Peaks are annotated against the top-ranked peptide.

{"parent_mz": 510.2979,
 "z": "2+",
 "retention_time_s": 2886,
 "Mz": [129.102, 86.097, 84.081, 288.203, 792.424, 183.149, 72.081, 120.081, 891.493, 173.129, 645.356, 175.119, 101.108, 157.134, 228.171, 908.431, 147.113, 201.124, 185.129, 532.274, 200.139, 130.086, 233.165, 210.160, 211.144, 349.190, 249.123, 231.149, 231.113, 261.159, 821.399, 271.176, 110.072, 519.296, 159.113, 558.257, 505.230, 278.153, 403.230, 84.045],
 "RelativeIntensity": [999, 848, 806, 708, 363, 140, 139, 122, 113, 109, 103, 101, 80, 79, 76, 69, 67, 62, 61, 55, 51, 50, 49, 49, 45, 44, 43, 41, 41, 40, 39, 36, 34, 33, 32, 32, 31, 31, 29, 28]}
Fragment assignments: y1 (175.119) | y2 (288.203) | y3 (403.230) | y4 (532.274) | y5 (645.356) | y6 (792.424) | y7 (891.493) | b2 (228.171) | y2-NH3 (271.176) | b2-H2O (210.160) | b2-NH3 (211.144) | a1 (101.108) | internal FI-CO (233.165) | internal FI (261.159) | internal FIED (505.230) | imm V (72.081) | imm E-H2O (84.045) | imm K-NH3 (84.081) | imm L/I (86.097) | imm F (120.081)
Call: KVFIEDLR
ID confidence: near certain
Runners-up: none found
Modified residues: none; Chemical formula: C47H78N12O13; Precursor error: +0.1 ppm; Share of listed intensity explained: 65%; Backbone bonds with an ion: 7 of 7; Observed mass: 1018.581 Da; Order taken from the database: none

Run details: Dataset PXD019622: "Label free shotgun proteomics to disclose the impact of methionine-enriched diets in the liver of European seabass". Species sampled: Dicentrarchus labrax. Experimental condition: material: liver; time: 85 days of feeding. The protease here was trypsin. The mass spectrometer was Q Exactive.